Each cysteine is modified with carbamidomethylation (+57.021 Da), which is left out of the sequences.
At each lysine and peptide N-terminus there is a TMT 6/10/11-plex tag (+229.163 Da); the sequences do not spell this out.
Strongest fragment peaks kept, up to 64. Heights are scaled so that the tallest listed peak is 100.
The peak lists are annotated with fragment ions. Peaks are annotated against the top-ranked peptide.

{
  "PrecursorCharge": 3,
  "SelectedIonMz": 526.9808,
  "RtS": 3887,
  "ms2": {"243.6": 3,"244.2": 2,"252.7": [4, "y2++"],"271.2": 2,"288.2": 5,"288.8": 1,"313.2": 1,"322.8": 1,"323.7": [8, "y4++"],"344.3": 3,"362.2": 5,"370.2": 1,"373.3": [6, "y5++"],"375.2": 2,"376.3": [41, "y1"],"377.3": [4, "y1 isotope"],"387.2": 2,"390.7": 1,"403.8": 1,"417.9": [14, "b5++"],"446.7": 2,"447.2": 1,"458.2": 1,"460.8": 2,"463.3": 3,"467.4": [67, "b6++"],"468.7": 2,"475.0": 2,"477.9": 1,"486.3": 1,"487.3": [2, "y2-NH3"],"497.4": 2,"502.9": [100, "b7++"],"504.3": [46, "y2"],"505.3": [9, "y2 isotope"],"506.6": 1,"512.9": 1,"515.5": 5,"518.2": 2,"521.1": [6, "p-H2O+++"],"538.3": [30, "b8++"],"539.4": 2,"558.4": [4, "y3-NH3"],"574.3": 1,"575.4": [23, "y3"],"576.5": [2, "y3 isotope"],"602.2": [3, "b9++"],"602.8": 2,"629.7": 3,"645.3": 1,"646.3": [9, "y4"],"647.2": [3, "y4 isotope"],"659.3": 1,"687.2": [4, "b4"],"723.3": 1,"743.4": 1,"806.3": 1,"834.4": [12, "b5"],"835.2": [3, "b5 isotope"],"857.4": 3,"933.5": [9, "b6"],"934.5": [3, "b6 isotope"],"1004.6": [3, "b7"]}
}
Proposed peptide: SQEIFVAAQK - high
Modifications: only the fixed ones
Share of listed intensity explained: 85%
Cleavages seen: 6 of 9
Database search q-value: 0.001
Order not shown by the fragments: S1-I4

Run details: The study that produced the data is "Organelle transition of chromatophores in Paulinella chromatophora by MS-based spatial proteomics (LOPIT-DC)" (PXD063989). Species: Paulinella chromatophora. Recorded for this sample: material: cells; channels: 10 differential centrifugation fractions plus whole cell lysate. Proteins were subjected to digestion with trypsin. Instrument: Orbitrap Fusion Lumos (fragmentation by CID). Fragments were measured at unit resolution, so match them within 0.5 m/z.